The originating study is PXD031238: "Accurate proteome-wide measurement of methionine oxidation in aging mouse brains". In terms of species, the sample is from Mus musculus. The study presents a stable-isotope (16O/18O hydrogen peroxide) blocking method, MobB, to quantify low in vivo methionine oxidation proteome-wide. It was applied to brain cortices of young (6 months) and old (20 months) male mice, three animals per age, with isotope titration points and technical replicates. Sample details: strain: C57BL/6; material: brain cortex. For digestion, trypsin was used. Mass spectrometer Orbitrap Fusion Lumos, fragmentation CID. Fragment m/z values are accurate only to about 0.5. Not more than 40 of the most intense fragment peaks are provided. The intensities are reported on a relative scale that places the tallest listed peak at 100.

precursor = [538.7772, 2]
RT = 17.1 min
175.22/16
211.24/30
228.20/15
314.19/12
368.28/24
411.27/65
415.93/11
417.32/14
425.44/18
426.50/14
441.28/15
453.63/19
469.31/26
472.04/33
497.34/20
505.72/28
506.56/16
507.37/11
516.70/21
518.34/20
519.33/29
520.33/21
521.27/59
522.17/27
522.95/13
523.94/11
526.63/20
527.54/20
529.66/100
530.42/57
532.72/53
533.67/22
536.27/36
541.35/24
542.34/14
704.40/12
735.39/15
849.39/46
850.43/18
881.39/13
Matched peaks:
m/z 175.22: y1
m/z 211.24: b2-17
m/z 228.20: b2
m/z 425.44: y7^2
m/z 518.34: y4-18
m/z 519.33: y4-17
m/z 529.66: precursor-18^2
m/z 536.27: y4
m/z 541.35: b5
m/z 704.40: b6
m/z 735.39: y6-17
m/z 849.39: y7
m/z 850.43: y7 isotope
Interpretation: ARPTDYPTR (prob. 0.99)
Mods: none
Monoisotopic mass: 1075.5411 Da
Precursor error: -1.1 ppm
Share of listed intensity explained: 37%
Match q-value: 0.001
Protein match: Choline/ethanolamine kinase (Chkb, O55229)
Residues: 298-306
Taxon: Mus musculus
Observed mass: 1075.540 Da